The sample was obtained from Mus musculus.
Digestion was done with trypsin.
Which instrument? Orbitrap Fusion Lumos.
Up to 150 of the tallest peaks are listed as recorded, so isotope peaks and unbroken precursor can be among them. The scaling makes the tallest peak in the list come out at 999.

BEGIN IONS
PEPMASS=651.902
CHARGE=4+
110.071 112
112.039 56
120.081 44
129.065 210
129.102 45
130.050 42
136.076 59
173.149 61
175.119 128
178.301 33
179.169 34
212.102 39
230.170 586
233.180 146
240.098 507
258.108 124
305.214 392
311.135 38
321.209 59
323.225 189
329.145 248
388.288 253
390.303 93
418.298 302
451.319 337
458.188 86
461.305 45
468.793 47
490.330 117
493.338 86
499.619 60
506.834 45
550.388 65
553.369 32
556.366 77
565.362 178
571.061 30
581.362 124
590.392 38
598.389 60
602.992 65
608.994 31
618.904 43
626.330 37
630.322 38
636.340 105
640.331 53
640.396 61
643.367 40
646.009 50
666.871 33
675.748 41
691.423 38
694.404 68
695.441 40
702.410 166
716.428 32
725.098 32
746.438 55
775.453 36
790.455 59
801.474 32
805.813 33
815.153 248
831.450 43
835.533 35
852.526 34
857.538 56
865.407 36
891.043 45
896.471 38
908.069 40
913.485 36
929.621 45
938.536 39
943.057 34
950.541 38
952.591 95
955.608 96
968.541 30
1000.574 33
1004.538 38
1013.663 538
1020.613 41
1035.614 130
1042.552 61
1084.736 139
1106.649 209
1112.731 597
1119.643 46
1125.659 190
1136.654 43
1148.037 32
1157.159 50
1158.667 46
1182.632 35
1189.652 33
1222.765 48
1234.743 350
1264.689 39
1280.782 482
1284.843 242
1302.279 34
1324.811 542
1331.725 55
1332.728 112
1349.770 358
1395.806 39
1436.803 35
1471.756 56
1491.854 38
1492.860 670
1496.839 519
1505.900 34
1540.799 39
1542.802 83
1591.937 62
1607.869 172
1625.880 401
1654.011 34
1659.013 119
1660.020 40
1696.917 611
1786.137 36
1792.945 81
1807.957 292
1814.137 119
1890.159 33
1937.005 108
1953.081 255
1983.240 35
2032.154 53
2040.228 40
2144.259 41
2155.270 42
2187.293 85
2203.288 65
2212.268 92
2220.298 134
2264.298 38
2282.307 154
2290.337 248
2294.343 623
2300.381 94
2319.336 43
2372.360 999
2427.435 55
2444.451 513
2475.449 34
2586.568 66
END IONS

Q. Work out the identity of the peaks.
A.
mz,ion
451.319,y(1)
565.362,y(2)
694.404,y(3)
1280.782,y(6)
1395.806,y(7)
1492.860,y(8)
1591.937,y(9)
2187.293,y(11)
418.298,b(1)
581.362,b(2)
1013.663,b(3)
1112.731,b(4)
1324.811,b(6)
691.423,b(7)++
1814.137,b(8)
2040.228,b(10)
1020.613,b(10)++
390.303,a(1)
553.369,a(2)
1084.736,a(4)
1786.137,a(8)
695.441,int YK[TMTpro]V
702.410,int PDGK[TMTpro]
716.428,int GK[TMTpro]PE
136.076,imm(Y)
305.214,tag ion

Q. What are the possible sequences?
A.
* [TMTpro]-LYK[TMTpro]VPDGK[TMTpro]PENK[TMTpro] | very high

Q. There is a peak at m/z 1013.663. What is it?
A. m/z 1013.663 is labelled b(3), which refers to the first 3 residues (LYK), charge 1+.